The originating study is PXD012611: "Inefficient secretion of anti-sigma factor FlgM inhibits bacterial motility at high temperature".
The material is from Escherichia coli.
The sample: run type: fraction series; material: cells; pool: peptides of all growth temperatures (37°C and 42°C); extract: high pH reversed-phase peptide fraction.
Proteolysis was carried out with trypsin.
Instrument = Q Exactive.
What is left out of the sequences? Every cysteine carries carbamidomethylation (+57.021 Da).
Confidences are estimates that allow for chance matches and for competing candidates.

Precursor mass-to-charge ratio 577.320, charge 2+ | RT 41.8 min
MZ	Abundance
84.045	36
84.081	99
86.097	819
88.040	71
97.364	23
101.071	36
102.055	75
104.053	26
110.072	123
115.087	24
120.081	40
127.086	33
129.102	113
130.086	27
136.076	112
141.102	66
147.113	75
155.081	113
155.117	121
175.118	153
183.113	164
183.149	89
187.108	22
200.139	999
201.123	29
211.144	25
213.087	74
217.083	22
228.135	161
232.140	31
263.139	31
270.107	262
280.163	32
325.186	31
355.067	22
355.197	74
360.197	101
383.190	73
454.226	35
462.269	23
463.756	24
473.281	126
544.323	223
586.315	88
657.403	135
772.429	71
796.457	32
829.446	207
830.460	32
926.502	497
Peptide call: NLPGDLAIQGR [0.99]
Protein match: Fatty acid metabolism regulator protein (fadR, P0A8V8)
Location: 229-239
Taxon: Escherichia coli
Peak assignments:
mz,ion
175.12,y1
232.14,y2
360.20,y3
473.28,y4
544.32,y5
657.40,y6
772.43,y7
829.45,y8
926.50,y9
463.76,y9(2+)
228.14,b2
325.19,b3
200.14,a2
127.09,PG-28 internal
155.08,PG internal
183.15,LP-28 internal
211.14,LP internal
270.11,PGD internal
383.19,LPGD internal
454.23,PGDLA internal
84.05,imm Q-17
86.10,imm L/I
88.04,imm D
101.07,imm Q